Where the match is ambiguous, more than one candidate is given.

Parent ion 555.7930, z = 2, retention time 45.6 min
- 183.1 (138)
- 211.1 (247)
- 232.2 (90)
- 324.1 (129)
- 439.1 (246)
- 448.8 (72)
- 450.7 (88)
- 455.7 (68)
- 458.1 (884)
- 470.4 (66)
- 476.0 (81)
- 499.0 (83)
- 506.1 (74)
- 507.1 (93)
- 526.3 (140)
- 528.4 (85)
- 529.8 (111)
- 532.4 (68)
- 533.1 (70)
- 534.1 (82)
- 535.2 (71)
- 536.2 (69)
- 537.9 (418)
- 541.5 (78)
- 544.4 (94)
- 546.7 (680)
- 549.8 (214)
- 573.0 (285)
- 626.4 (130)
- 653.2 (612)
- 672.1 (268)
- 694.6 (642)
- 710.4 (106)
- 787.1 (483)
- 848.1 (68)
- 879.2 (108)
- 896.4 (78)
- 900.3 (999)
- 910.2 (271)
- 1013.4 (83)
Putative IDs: {"PLLDVDPEGR": 0.99}
Elemental formula: C48H79N13O17
Backbone bonds with an ion: 7 of 9
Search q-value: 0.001
Measured neutral mass: 1109.571 Da
Residues the ladder does not order: P7-E8, G9-R10
Interpreted peaks: 183.1: a2 | 211.1: b2 | 232.2: y2 | 324.1: b3 | 439.1: b4 | 450.7: y8^2+ | 458.1: y4 | 507.1: y9^2+ | 537.9: b5 | 546.7: parent-H2O^2+ | 573.0: y5 | 653.2: b6 | 672.1: y6 | 787.1: y7 | 879.2: b8 | 900.3: y8 | 1013.4: y9

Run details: Enzyme: trypsin. Spectra were recorded on Orbitrap Fusion Lumos using CID fragmentation. Expect fragment mass errors of up to 0.5 m/z.